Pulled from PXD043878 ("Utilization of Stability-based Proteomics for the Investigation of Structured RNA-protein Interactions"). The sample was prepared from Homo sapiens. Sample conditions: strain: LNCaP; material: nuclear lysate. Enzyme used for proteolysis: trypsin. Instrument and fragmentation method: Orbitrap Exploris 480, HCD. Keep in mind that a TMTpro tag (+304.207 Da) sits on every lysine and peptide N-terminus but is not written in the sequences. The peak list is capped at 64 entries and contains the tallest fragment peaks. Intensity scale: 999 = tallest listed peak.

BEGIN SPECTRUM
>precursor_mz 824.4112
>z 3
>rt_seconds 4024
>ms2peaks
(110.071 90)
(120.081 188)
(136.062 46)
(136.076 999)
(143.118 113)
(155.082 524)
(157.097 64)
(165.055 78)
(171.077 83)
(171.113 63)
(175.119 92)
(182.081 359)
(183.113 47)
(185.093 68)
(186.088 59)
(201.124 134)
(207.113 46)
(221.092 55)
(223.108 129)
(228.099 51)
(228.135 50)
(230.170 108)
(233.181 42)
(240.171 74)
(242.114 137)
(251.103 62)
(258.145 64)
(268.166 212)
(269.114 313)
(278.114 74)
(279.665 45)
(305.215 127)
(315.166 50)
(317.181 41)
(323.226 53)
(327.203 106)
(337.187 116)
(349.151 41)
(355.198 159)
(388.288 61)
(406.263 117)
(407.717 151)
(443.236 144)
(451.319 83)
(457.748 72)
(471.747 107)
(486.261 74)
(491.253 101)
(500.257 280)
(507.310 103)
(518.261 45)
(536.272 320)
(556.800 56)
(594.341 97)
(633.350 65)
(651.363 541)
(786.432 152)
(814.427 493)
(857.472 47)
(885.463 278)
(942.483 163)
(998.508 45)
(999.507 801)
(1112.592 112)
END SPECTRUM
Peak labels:
ion	m/z
y1 +Y	182.08
y2 +S	269.11
y5 +PGL	536.27
b1 +T	406.26
b2 +T	507.31
b3 +S	594.34
b4 +G	651.36
b5 +Y	814.43
b6 +A	885.46
b7 +G	942.48
b8 +G	999.51
b9 +L	1112.59
y2-18	251.10
y5-18	518.26
b4-18	633.35
a5	786.43
a6	857.47
int(GL-28)	143.12
int(PG)	155.08
int(SP-28)	157.10
int(GL)	171.11
int(LS-18)	183.11
int(SP)	185.09
int(AGG)	186.09
int(LS)	201.12
int(GY)	221.09
int(GGL)	228.14
int(SPG)	242.11
int(GLS)	258.15
int(PGL)	268.17
int(YGG)	278.11
int(GGLS)	315.17
int(GYAG)	349.15
int(SPGL)	355.20
imm(Y)	136.08
tag ion	305.22
Ranked matches:
1. TTSGYAGGLSSAYGGLTSPGLSY - confident, 99%
Monoisotopic mass: 2470.2188 Da | Precursor error: -2.9 ppm | Matched intensity: 74% | Cleavages seen: 12 of 22 | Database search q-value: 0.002 | Specificity: one end was not made by the enzyme | Order not fixed by the main ion series: S10-S18, P19-L21